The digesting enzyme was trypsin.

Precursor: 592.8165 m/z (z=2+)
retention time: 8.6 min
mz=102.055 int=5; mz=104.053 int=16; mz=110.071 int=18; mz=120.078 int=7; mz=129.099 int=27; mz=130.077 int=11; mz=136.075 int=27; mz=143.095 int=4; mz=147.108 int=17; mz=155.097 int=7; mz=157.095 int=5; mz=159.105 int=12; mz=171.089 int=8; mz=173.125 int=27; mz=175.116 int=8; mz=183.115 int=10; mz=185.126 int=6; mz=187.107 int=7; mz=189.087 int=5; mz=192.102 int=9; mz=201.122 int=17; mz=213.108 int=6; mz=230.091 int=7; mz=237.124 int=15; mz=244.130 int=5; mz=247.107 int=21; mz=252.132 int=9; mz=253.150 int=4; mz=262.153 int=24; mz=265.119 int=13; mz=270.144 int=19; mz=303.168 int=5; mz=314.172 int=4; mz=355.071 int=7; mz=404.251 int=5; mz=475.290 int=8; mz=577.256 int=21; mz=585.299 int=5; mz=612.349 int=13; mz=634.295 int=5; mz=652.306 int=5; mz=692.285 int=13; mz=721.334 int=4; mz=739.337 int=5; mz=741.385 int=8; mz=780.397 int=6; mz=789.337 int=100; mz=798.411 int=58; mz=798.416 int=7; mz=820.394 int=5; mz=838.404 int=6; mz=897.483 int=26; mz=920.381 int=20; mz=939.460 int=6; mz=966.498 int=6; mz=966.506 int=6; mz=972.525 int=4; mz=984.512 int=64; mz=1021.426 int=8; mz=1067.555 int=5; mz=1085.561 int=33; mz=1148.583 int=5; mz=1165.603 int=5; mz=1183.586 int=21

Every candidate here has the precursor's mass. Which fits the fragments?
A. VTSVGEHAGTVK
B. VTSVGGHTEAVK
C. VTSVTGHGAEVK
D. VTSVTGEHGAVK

Option: A; peptide: VTSVGEHAGTVK. b and y ions matched: 11 for A, 7 for B, 6 for C and 6 for D.

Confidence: 99%
Matched peaks: 404.251 [y4]; 475.290 [y5]; 612.349 [y6]; 741.385 [y7]; 798.411 [y8]; 897.483 [y9]; 984.512 [y10]; 1085.561 [y11]; 201.122 [b2]; 838.404 [b9]; 939.460 [b10]; 780.397 [y8-H2O]; 966.498 [y10-H2O]; 1067.555 [y11-H2O]; 183.115 [b2-H2O]; 270.144 [b3-H2O]; 820.394 [b9-H2O]; 244.130 [internal-SVG]; 102.055 [Imm-E]; 110.071 [Imm-H]